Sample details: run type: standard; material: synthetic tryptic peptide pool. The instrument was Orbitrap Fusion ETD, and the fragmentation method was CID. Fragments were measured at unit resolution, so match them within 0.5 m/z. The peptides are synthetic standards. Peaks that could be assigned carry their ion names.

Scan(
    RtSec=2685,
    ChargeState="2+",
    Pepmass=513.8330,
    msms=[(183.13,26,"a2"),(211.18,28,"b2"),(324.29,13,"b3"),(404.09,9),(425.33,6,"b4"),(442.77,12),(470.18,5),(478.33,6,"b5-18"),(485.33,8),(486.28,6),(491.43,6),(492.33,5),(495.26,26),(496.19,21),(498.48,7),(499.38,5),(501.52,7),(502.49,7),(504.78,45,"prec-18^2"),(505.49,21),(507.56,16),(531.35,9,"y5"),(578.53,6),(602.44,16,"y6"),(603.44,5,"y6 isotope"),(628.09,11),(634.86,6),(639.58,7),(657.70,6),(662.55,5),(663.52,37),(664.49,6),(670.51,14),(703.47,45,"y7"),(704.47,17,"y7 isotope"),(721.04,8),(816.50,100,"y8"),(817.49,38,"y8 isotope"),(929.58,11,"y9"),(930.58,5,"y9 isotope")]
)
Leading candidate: PLLTATLLGK
Assignment confidence: 99%
Not ruled out: none
Molecular formula: C48H87N11O13
Explained intensity: 58%
Cleavage: one end was not made by the enzyme